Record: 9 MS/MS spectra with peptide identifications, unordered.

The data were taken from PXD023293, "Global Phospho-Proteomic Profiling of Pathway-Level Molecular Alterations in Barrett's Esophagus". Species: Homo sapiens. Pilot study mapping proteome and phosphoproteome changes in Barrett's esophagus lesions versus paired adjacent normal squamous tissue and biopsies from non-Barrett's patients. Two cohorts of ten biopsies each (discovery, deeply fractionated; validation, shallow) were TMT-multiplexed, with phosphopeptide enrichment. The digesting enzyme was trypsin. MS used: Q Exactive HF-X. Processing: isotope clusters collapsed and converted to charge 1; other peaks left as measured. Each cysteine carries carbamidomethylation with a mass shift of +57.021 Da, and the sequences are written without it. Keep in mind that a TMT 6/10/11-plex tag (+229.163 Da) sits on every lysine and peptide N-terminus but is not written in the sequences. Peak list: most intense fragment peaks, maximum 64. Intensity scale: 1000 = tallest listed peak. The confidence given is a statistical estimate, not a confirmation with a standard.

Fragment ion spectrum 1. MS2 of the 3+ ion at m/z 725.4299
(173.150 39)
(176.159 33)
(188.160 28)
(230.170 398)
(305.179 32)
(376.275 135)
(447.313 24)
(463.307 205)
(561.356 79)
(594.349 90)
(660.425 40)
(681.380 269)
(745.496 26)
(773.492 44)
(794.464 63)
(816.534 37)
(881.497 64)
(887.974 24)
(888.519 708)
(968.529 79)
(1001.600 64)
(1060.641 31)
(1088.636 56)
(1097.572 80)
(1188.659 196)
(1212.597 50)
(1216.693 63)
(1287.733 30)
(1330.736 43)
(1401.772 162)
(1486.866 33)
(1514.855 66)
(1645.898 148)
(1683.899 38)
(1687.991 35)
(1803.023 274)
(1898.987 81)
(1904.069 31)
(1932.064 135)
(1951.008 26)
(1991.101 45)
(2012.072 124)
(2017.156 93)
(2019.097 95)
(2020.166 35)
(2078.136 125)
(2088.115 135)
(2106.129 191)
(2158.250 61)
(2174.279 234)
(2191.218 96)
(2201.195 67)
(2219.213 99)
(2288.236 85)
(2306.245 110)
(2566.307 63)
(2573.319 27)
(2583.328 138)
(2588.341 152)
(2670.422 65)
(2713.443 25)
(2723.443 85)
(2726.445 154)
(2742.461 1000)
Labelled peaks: 230.17 tag ion, 376.28 y1, 447.31 y2, 561.36 y3, 660.43 y4, 1188.66 b7, 1287.73 b8, 1401.77 b9, 1486.87 a10, 1514.86 b10, 2174.28 p
Call: EASKQADVNLVNAK [probable, 90%]

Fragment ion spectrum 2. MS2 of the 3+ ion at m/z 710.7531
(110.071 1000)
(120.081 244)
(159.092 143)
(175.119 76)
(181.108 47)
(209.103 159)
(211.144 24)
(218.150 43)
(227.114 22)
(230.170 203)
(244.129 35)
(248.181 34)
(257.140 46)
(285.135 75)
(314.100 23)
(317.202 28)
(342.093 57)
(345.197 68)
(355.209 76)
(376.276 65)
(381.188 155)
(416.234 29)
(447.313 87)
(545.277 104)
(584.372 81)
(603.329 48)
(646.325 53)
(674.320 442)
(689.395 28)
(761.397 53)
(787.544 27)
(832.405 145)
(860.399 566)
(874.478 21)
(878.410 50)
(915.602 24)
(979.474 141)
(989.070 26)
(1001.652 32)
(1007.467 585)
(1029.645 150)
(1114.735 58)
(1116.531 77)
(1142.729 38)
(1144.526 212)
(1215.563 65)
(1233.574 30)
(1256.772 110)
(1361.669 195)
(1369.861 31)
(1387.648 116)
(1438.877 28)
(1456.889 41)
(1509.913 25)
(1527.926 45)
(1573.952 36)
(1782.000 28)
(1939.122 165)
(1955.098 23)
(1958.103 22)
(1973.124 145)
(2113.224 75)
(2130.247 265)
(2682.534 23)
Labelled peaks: 175.12 y1, 230.17 tag ion, 317.20 b1, 603.33 y5, 761.40 y7, 787.54 b3, 874.48 y8, 915.60 b4, 1001.65 a5, 1029.65 b5, 1114.74 a6, 1142.73 b6, 1256.77 b7, 1369.86 b8, 1438.88 b9-H2O, 1456.89 b9, 1509.91 b10-H2O, 1527.93 b10, 1939.12 b14-NH3, 2130.25 p
Call: SLKQNINLSAPIMSR [probable, 90%]

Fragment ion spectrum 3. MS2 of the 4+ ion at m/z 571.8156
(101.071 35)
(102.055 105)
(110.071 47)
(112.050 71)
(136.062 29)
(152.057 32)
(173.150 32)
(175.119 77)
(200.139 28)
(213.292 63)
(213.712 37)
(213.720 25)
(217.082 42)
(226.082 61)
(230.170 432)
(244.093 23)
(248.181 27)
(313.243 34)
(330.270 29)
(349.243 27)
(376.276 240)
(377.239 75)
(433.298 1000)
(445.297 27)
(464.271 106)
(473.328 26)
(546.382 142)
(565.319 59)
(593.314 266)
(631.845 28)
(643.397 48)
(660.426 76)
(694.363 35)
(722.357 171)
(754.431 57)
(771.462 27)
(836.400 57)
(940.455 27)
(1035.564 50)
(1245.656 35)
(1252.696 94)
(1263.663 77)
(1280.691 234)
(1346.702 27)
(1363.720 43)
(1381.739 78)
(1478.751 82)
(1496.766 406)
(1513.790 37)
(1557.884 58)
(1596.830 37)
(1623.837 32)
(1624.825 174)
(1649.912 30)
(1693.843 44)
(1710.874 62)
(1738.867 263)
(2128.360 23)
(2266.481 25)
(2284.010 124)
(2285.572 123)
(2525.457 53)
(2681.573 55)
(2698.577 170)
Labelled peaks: 101.07 Q immonium, 102.06 E immonium, 217.08 internal SE, 226.08 internal EN-H2O, 230.17 tag ion, 244.09 internal EN, 349.24 a1, 376.28 y1, 377.24 b1, 433.30 y2, 445.30 internal SK, 464.27 b2, 546.38 y3, 565.32 a3, 593.31 b3, 631.85 b7-H2O++, 643.40 y4-NH3, 660.43 y4, 694.36 a4, 722.36 b4, 771.46 y5-NH3, 836.40 b5, 1252.70 a7, 1263.66 b7-NH3, 1280.69 b7, 1363.72 b8-H2O, 1381.74 b8, 1478.75 b9-H2O, 1496.77 b9, 1596.83 a10, 1624.83 b10, 1710.87 a11, 1738.87 b11
Call: FSEENSKTDQNLGK [confident, 99%]

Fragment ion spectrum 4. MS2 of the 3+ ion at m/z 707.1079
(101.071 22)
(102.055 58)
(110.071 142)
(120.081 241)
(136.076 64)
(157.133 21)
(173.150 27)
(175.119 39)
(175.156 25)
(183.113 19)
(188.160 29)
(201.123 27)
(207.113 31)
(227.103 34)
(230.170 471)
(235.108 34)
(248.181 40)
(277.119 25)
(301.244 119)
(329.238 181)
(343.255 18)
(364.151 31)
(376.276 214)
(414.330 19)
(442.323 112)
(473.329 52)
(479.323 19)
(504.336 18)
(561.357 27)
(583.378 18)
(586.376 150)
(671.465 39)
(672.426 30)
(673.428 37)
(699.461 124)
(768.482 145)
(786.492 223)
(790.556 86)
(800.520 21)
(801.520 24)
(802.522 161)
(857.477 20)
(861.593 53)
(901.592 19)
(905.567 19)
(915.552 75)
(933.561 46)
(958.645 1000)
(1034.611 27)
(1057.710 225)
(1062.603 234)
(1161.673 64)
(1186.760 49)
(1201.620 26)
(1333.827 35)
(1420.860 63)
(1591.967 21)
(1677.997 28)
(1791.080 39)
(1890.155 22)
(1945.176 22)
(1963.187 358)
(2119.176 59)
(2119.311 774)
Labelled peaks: 102.06 E immonium, 120.08 F immonium, 183.11 internal LS-H2O, 201.12 internal LS, 207.11 internal SF-CO, 230.17 tag ion, 235.11 internal SF, 277.12 internal FE, 301.24 a1, 329.24 b1, 364.15 internal SFE, 376.28 y1, 414.33 a2, 442.32 b2, 583.38 internal PAGK, 586.38 b4, 671.47 a5, 699.46 b5, 768.48 b6-H2O, 786.49 b6, 790.56 y3, 861.59 y4, 905.57 a7, 915.55 b7-H2O, 933.56 b7, 958.65 y5, 1034.61 a8, 1057.71 y6, 1062.60 b8, 1161.67 b9, 1186.76 y7, 1333.83 y8, 1420.86 y9, 1678.00 y12, 1791.08 y13, 2119.31 p
Call: VLSGISFEVPAGKK [confident, 99%]

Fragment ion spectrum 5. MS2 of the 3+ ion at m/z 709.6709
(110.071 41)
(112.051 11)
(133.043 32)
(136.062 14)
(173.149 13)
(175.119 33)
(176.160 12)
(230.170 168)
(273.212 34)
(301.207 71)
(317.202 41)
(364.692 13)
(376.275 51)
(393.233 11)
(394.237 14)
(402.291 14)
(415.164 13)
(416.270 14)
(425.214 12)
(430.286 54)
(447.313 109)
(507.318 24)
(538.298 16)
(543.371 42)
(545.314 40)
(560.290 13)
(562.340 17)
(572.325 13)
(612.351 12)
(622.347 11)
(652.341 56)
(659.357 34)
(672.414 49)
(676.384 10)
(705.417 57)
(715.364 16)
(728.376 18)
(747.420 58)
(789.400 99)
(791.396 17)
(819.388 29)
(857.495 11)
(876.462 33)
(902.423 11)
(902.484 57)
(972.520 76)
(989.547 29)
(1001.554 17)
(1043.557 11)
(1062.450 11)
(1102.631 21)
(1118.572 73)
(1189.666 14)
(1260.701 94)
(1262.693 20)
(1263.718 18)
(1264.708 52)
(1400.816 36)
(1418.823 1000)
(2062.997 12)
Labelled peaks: 110.07 H immonium, 133.04 C(cam) immonium, 175.12 y1, 230.17 tag ion, 317.20 b1, 416.27 b2, 425.21 y3, 538.30 y4, 545.31 b3, 652.34 y5, 659.36 b4, 789.40 y6, 791.40 a5, 819.39 b5, 902.42 b6-CH4SO, 902.48 y7, 1001.55 y8, 1062.45 b7-CH4SO
Call: SVENCM[Oxidation]CVLHNLSYR [confident, 99%]

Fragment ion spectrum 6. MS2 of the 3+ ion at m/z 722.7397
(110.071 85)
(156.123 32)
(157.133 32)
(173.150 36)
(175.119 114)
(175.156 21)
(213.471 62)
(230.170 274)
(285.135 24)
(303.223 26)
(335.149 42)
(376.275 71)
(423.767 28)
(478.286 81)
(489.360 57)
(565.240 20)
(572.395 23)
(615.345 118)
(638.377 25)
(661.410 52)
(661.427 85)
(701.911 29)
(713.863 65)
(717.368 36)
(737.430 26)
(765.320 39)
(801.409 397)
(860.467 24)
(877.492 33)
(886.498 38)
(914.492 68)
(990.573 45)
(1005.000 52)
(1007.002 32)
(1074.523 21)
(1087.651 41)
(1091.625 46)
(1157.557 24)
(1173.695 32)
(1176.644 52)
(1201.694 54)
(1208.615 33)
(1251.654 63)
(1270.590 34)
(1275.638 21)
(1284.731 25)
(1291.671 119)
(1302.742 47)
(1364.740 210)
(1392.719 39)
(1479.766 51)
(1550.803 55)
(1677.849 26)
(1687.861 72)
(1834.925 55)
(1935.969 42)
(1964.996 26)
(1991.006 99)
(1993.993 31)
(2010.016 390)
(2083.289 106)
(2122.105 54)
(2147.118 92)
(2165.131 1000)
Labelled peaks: 230.17 tag ion, 376.28 y1, 423.77 b3++, 489.36 y2, 661.41 y4, 990.57 y7, 1176.64 b6, 1291.67 b7, 1392.72 b8, 1677.85 b11
Call: VKCNTDDTIGDLK [probable, 90%]

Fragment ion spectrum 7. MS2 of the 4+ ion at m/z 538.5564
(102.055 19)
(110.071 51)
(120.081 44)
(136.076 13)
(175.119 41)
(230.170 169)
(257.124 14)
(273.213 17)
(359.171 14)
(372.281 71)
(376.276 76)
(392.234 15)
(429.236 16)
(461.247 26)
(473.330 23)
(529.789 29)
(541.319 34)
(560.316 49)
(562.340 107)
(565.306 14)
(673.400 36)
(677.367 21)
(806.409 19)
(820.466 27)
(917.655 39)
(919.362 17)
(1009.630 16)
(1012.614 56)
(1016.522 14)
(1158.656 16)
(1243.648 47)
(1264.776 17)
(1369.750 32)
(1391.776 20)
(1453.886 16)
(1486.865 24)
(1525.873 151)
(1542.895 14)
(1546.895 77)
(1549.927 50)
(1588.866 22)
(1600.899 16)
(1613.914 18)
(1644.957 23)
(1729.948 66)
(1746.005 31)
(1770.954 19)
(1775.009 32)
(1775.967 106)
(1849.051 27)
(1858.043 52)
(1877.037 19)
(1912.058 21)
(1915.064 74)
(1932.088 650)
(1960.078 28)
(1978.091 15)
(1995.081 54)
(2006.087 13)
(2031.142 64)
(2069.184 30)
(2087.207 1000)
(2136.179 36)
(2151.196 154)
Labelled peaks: 102.06 E immonium, 230.17 tag ion, 376.28 y1, 529.79 y7-NH3++, 541.32 b3-CH4SO, 562.34 y3, 673.40 b7++, 677.37 y4, 806.41 y5, 1012.61 b5-CH4SO, 1525.87 b9-CH4SO, 1546.90 y9, 1775.01 y11, 2151.20 p
Call: M[Oxidation]IDKNLREDGEK [probable, 90%]

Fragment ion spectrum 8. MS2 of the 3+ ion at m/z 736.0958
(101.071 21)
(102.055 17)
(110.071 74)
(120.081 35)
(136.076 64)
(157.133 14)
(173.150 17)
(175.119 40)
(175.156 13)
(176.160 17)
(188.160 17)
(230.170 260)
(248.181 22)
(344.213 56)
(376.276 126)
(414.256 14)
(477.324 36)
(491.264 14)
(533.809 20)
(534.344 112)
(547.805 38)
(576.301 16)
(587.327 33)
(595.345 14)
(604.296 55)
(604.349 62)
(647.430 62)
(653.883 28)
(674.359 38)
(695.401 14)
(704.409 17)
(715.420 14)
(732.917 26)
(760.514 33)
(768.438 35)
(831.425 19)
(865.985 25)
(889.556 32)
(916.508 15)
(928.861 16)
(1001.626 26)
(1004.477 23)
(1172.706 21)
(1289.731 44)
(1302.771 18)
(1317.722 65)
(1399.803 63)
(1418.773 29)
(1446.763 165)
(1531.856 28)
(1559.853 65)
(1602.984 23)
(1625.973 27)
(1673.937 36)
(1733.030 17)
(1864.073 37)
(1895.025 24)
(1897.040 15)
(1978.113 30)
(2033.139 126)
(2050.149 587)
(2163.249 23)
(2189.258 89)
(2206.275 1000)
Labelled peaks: 102.06 E immonium, 230.17 tag ion, 344.21 b1, 376.28 y1, 477.32 y2, 534.34 y3, 576.30 a3, 604.30 b3, 647.43 y4, 760.51 y5, 831.43 b5, 889.56 y6, 1289.73 a7, 1317.72 b7, 1418.77 a8, 1446.76 b8, 1531.86 a9, 1559.85 b9, 1602.98 y10, 2206.28 p
Call: NMEINKEELLGTK [confident, 99%]

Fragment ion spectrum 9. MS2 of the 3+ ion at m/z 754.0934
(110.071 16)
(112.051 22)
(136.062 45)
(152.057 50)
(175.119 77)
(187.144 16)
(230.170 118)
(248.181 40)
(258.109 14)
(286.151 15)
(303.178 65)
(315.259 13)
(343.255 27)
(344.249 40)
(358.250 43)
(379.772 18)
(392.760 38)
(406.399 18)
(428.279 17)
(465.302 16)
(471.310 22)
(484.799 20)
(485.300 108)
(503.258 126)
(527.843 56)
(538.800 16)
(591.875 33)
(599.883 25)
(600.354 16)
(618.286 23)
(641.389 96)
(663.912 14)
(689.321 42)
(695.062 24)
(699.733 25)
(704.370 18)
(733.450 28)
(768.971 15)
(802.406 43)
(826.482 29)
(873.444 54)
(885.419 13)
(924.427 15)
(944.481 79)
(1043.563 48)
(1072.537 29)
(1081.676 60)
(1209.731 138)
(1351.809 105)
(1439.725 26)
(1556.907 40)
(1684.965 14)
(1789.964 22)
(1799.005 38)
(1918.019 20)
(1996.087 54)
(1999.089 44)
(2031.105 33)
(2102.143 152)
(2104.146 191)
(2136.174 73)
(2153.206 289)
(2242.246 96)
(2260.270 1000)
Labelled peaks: 175.12 y1, 230.17 tag ion, 315.26 a1, 343.26 b1, 471.31 b2, 599.88 b6++, 600.35 b3, 663.91 b7++, 704.37 y6, 1556.91 b9, 1684.97 b10, 1789.96 y13, 1799.01 b11, 1918.02 y14, 2260.27 p
Call: LQEQLKQTEQNISSR [probable, 90%]